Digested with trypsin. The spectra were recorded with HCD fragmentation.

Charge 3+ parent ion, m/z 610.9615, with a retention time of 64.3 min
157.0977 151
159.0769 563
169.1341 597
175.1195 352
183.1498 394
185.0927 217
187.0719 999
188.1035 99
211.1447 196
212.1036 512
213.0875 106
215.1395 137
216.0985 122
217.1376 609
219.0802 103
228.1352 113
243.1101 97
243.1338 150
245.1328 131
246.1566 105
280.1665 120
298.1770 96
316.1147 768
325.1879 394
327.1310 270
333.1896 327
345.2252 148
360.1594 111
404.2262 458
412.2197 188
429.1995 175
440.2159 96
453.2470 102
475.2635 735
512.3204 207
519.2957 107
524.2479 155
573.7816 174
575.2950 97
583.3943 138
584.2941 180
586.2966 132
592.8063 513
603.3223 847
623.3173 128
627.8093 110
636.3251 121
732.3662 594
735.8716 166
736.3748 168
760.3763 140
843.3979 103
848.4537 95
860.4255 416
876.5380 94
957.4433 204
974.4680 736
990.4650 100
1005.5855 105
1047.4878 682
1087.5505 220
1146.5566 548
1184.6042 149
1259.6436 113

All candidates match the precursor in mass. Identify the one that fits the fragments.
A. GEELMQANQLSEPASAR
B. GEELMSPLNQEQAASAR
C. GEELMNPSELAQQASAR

B, peptide GEELMSPLNQEQAASAR. Ion matches (b and y): 8 for A, 16 for B and 8 for C.

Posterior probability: 0.99
Ions assigned: 157.0977 [internal SP-CO] | 159.0769 [a2+] | 175.1195 [y1+] | 183.1498 [internal PL-CO] | 185.0927 [internal SP] | 187.0719 [b2+] | 211.1447 [internal PL] | 215.1395 [internal EL-CO] | 217.1376 [internal LM-CO] | 219.0802 [internal MS] | 228.1352 [internal LN] | 243.1101 [internal NQ] | 243.1338 [internal EL] | 245.1328 [internal LM] | 246.1566 [y2+] | 280.1665 [internal SPL-H2O] | 298.1770 [internal SPL] | 316.1147 [b3+] | 325.1879 [internal PLN] | 333.1896 [y3+] | 404.2262 [y4+] | 412.2197 [internal SPLN] | 429.1995 [b4+] | 453.2470 [internal PLNQ] | 475.2635 [y5+] | 584.2941 [y11-NH3++] | 586.2966 [y6-NH3+] | 592.8063 [y11++] | 603.3223 [y6+] | 627.8093 [y12-NH3++] | 636.3251 [y12++] | 732.3662 [y7+] | 843.3979 [y8-NH3+] | 860.4255 [y8+] | 957.4433 [y9-NH3+] | 974.4680 [y9+] | 1087.5505 [y10+] | 1184.6042 [y11+]